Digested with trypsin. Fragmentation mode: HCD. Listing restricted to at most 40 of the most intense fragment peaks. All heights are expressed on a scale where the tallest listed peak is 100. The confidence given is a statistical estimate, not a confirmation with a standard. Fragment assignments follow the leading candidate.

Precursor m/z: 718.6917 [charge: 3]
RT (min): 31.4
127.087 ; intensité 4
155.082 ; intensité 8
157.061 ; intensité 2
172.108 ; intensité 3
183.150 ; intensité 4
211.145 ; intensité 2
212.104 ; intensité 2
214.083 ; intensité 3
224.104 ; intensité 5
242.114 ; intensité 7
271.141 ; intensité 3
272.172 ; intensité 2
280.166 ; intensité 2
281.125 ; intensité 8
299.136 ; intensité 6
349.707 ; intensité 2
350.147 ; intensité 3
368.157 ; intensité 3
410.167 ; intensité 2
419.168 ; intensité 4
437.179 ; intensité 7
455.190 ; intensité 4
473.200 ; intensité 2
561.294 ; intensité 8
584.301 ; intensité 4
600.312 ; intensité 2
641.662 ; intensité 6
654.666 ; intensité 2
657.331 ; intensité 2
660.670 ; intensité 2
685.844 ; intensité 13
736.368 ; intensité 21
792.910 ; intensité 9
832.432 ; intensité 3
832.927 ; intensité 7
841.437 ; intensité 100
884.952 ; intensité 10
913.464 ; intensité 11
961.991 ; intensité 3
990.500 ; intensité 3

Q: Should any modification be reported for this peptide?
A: The answer is no.

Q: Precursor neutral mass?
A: The value is 2153.053 Da, the product of (m/z − 1.00728) and 3.

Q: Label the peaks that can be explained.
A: 272.172 is y2, 349.707 is y6^2, 600.312 is y11^2, 657.331 is y12^2, 685.844 is y13^2, 736.368 is y14^2, 792.910 is y15^2, 841.437 is y16^2, 884.952 is y17^2, 913.464 is y18^2, 961.991 is y19^2, 641.662 is y19^3, 990.500 is y20^2, 660.670 is y20^3, 473.200 is b6, 832.432 is y16-18^2, 832.927 is y16-17^2, 157.061 is b2-18, 214.083 is b3-18, 368.157 is b5-18, 455.190 is b6-18, 127.087 is internal-GP-28, 155.082 is internal-GP, 183.150 is internal-PL-28, 211.145 is internal-PL, 212.104 is internal-NP, 224.104 is internal-SGP-18, 242.114 is internal-SGP, 299.136 is internal-SGPG

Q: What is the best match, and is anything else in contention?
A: SSGPGSPLTGNAATEEVRGNPR
Confidence in the match: 99%
Not ruled out: none in contention